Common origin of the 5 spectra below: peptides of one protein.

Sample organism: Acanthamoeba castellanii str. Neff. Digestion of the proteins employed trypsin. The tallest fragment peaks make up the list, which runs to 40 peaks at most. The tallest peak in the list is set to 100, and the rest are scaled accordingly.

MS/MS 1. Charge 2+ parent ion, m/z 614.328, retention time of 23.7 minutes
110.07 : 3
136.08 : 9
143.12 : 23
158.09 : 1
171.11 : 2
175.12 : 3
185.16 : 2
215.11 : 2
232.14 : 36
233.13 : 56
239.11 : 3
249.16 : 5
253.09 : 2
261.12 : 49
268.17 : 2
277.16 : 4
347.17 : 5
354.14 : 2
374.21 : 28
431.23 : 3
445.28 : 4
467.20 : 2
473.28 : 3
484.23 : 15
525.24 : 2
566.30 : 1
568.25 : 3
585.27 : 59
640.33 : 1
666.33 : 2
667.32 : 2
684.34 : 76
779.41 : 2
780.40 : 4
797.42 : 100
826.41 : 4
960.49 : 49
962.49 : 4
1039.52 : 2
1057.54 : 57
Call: GIPYLVTHDGR (0.99)
Peaks accounted for: 175.12 is y(1) | 232.14 is y(2) | 347.17 is y(3) | 484.23 is y(4) | 585.27 is y(5) | 684.34 is y(6) | 797.42 is y(7) | 960.49 is y(8) | 1057.54 is y(9) | 171.11 is b(2) | 268.17 is b(3) | 431.23 is b(4) | 158.09 is y(1)-17 | 215.11 is y(2)-17 | 467.20 is y(4)-17 | 568.25 is y(5)-17 | 666.33 is y(6)-18 | 667.32 is y(6)-17 | 779.41 is y(7)-18 | 780.40 is y(7)-17 | 1039.52 is y(9)-18 | 143.12 is a(2) | 233.13 is int PY-28 | 239.11 is int TH | 249.16 is int YL-28 | 253.09 is int HD | 261.12 is int PY | 277.16 is int YL | 354.14 is int THD | 374.21 is int IPY | 473.28 is int PYLV | 110.07 is imm. H | 136.08 is imm. Y

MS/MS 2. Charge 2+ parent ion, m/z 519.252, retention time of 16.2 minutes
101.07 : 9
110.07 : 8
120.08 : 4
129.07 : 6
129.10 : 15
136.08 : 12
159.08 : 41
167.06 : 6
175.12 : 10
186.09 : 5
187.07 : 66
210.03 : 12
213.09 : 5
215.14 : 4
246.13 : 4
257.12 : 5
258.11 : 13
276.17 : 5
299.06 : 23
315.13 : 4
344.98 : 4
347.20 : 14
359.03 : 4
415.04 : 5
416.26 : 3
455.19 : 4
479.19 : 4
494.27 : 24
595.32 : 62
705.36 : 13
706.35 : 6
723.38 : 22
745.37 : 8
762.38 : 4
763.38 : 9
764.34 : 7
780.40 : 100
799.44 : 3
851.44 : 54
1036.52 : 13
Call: DAAGQTFATR (0.99)
Peaks accounted for: 175.12 is y(1) | 276.17 is y(2) | 347.20 is y(3) | 494.27 is y(4) | 595.32 is y(5) | 723.38 is y(6) | 780.40 is y(7) | 851.44 is y(8) | 187.07 is b(2) | 258.11 is b(3) | 315.13 is b(4) | 705.36 is y(6)-18 | 706.35 is y(6)-17 | 762.38 is y(7)-18 | 763.38 is y(7)-17 | 159.08 is a(2) | 129.07 is int AG | 186.09 is int GQ | 257.12 is int AGQ | 101.07 is imm. Q | 120.08 is imm. F

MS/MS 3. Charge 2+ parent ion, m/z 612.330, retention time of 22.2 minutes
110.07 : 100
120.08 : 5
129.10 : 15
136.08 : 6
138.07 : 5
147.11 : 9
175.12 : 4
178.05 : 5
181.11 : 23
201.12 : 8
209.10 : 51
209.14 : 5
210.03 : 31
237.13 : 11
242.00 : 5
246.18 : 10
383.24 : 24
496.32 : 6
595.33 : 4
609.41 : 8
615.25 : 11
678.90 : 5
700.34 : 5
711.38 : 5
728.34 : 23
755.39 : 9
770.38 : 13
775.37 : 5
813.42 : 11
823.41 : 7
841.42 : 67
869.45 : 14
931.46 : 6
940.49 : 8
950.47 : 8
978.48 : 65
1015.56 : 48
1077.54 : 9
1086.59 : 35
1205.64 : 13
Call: HAGSFDIIHVK (0.99)
Peaks accounted for: 147.11 is y(1) | 246.18 is y(2) | 383.24 is y(3) | 496.32 is y(4) | 609.41 is y(5) | 1015.56 is y(9) | 1086.59 is y(10) | 209.10 is b(2) | 615.25 is b(6) | 728.34 is b(7) | 841.42 is b(8) | 978.48 is b(9) | 1077.54 is b(10) | 129.10 is y(1)-18 | 823.41 is b(8)-18 | 181.11 is a(2) | 700.34 is a(7) | 813.42 is a(8) | 209.14 is int HV-28 | 237.13 is int HV | 110.07 is imm. H | 120.08 is imm. F

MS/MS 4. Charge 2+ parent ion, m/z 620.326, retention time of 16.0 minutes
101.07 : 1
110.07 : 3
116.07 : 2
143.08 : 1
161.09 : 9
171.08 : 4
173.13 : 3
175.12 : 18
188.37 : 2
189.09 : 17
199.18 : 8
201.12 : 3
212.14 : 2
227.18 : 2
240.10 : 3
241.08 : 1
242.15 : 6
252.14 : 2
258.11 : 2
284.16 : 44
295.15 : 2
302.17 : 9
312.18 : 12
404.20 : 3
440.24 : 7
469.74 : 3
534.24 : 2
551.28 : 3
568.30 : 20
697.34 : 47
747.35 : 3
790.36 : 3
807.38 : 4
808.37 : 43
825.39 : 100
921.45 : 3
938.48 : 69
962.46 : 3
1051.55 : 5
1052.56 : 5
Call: TSIIQEQQHR (0.99)
Peaks accounted for: 175.12 is y(1) | 312.18 is y(2) | 440.24 is y(3) | 568.30 is y(4) | 697.34 is y(5) | 825.39 is y(6) | 938.48 is y(7) | 469.74 is y(7)^2 | 189.09 is b(2) | 302.17 is b(3) | 295.15 is y(2)-17 | 807.38 is y(6)-18 | 808.37 is y(6)-17 | 404.20 is y(6)-18^2 | 921.45 is y(7)-17 | 171.08 is b(2)-18 | 284.16 is b(3)-18 | 161.09 is a(2) | 173.13 is int SI-28 | 201.12 is int SI | 240.10 is int QE-18 | 242.15 is int IQ | 258.11 is int QE | 101.07 is imm. Q | 110.07 is imm. H

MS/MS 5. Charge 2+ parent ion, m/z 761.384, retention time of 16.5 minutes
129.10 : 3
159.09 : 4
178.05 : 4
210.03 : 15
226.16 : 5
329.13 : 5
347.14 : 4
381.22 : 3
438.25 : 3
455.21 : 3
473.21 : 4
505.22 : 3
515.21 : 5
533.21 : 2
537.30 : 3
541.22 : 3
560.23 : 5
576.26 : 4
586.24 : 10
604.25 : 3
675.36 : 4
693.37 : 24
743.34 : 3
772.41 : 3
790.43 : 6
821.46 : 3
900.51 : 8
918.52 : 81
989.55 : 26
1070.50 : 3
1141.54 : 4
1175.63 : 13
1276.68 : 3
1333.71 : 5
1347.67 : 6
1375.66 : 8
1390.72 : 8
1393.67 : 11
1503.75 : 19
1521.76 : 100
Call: MGGTWAPKPSAGPHK (0.99)
Peaks accounted for: 381.22 is y(3) | 438.25 is y(4) | 693.37 is y(7) | 821.46 is y(8) | 918.52 is y(9) | 989.55 is y(10) | 1175.63 is y(11) | 1276.68 is y(12) | 1333.71 is y(13) | 1390.72 is y(14) | 347.14 is b(4) | 533.21 is b(5) | 604.25 is b(6) | 1141.54 is b(12) | 1375.66 is b(14) | 129.10 is y(1)-18 | 675.36 is y(7)-18 | 900.51 is y(9)-18 | 329.13 is b(4)-18 | 515.21 is b(5)-18 | 586.24 is b(6)-18 | 505.22 is a(5) | 576.26 is a(6) | 1347.67 is a(14) | 1521.76 is precursor | 226.16 is int PK | 159.09 is imm. W

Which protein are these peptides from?
40S ribosomal protein S4 (ACA1_097000, L8GJ32).

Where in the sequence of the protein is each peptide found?
MGGTWAPKPSAGPHK (1-15), GIPYLVTHDGR (113-123), HAGSFDIIHVK (179-189), DAAGQTFATR (190-199), TSIIQEQQHR (224-233).

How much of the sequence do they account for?
24% (57 of 242 residues).